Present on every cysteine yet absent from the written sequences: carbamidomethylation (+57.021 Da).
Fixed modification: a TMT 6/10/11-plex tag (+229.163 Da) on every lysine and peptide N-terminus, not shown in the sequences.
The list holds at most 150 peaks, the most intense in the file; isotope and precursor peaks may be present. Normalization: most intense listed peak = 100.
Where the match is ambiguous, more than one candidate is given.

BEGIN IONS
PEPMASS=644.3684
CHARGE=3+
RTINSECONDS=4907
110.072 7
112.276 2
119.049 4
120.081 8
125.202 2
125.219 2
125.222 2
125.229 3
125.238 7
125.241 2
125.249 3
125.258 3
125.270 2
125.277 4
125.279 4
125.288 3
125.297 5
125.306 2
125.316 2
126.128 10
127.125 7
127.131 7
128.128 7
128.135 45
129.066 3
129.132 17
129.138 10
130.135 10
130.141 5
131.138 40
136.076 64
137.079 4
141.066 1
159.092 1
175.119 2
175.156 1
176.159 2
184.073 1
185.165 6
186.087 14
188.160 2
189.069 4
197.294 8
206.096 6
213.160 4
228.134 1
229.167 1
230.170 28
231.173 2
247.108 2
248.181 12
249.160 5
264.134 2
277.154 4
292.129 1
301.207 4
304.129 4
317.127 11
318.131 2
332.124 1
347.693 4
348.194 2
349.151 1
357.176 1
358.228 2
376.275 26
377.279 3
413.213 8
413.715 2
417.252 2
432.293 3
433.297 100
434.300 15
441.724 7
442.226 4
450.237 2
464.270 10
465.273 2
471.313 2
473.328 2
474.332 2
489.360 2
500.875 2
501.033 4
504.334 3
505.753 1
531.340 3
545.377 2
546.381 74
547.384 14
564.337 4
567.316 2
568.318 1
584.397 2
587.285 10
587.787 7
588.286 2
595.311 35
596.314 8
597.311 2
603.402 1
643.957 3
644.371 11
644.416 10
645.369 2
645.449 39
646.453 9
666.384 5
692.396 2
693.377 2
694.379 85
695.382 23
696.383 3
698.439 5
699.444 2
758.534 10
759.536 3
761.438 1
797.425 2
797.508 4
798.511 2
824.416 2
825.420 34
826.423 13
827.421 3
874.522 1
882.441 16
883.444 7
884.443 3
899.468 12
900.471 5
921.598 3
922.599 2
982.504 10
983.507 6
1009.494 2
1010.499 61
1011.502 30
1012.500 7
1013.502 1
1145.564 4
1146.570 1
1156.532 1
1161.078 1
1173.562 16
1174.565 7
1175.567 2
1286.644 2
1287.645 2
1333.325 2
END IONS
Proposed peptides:
1) AYMVMGQYLVLGK 99%
Formula: C84[13C]8H149N17[15N]2O21S2; Error: +0.4 ppm; Backbone bonds with an ion: 12 of 12; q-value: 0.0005; Organism: Gadus morhua; Precursor neutral mass: 1930.083 Da; Order taken from the database: none
Annotated peaks: [(126.13, "reporter"), (127.13, "reporter"), (127.13, "reporter"), (128.13, "reporter"), (128.14, "reporter"), (129.13, "reporter"), (129.14, "reporter"), (130.14, "reporter"), (130.14, "reporter"), (131.14, "reporter"), (136.08, "Y immonium"), (137.08, "Y immonium isotope"), (185.17, "internal LV-CO"), (186.09, "internal GQ"), (189.07, "internal MG"), (213.16, "internal LV"), (230.17, "cleaved tag"), (231.17, "cleaved tag isotope"), (249.16, "internal YL-CO"), (264.13, "internal QY-CO"), (277.15, "internal YL"), (292.13, "internal QY"), (301.21, "b1"), (317.13, "internal MGQ"), (318.13, "internal MGQ isotope"), (349.15, "internal GQY"), (376.28, "y1"), (377.28, "y1 isotope"), (433.30, "y2"), (434.30, "y2 isotope"), (464.27, "b2"), (465.27, "b2 isotope"), (546.38, "y3"), (547.38, "y3 isotope"), (567.32, "a3"), (568.32, "a3 isotope"), (595.31, "b3"), (596.31, "b3 isotope"), (644.37, "precursor^3"), (666.38, "a4"), (694.38, "b4"), (695.38, "b4 isotope"), (696.38, "b4 2nd isotope"), (758.53, "y5"), (759.54, "y5 isotope"), (797.43, "a5"), (825.42, "b5"), (826.42, "b5 isotope"), (827.42, "b5 2nd isotope"), (882.44, "b6"), (883.44, "b6 isotope"), (884.44, "b6 2nd isotope"), (921.60, "y6"), (922.60, "y6 isotope"), (982.50, "a7"), (983.51, "a7 isotope"), (1010.50, "b7"), (1011.50, "b7 isotope"), (1012.50, "b7 2nd isotope"), (1013.50, "b7 3rd isotope"), (1145.56, "a8"), (1146.57, "a8 isotope"), (1156.53, "b8-NH3"), (1173.56, "b8"), (1174.57, "b8 isotope"), (1175.57, "b8 2nd isotope"), (1286.64, "b9"), (1287.65, "b9 isotope")]

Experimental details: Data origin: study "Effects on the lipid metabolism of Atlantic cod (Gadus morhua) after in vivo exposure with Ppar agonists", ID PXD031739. The sample analysed here came from Gadus morhua. Sample details: material: liver. The peptides come from proteins digested with trypsin. Instrument: Q Exactive; fragmentation: HCD.